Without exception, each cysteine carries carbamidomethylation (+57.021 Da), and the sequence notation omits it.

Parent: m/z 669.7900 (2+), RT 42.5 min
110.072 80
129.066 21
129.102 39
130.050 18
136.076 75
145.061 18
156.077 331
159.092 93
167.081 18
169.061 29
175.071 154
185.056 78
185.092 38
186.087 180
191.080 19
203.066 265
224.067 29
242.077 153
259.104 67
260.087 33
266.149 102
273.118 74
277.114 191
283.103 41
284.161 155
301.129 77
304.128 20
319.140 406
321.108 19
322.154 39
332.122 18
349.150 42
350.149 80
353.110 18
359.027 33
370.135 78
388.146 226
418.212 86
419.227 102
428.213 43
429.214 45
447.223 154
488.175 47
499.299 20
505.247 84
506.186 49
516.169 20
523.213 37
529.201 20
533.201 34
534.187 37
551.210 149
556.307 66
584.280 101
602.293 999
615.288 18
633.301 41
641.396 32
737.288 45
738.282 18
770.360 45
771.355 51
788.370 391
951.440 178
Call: DSGQYWPSVYH [confident]
Mods: none; Molecular formula: C62H79N15O19; Calculated monoisotopic mass: 1337.5677 Da; Precursor mass error: -1.7 ppm; Intensity explained: 81%; Backbone bonds with an ion: 8 of 10; From protein: WD repeat and FYVE domain-containing protein 2 (WDFY2, Q96P53); Residues: 55-65; Organism: Homo sapiens; Measured neutral mass: 1337.565 Da; Order not fixed by the main ion series: D1-S2, P7-S8
Assigned peaks: 602.293 (y5) | 319.140 (y2) | 788.370 (y6) | 156.077 (y1) | 203.066 (b2) | 388.146 (b4) | 186.087 (int(GQ)) | 951.440 (y7) | 284.161 (int(PSV)) | 447.223 (int(PSVY)) | 175.071 (a2) | 242.077 (b3-H2O) | 551.210 (b5) | 266.149 (int(PSV-H2O)) | 584.280 (y5-H2O) | 159.092 (W immonium) | 418.212 (y3) | 110.072 (H immonium) | 350.149 (int(YW)) | 185.056 (b2-H2O) | 370.135 (b4-H2O) | 301.129 (y2-H2O) | 136.076 (Y immonium) | 273.118 (int(SGQ)) | 737.288 (b6) | 770.360 (y6-H2O) | 349.150 (int(GQY)) | 322.154 (int(YW-CO)) | 185.092 (int(PS)) | 534.187 (b5-NH3) | 523.213 (a5) | 533.201 (b5-H2O) | 260.087 (b3) | 167.081 (int(PS-H2O)) | 145.061 (int(SG))

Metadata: Sample species: Homo sapiens. Ions fragmented via HCD.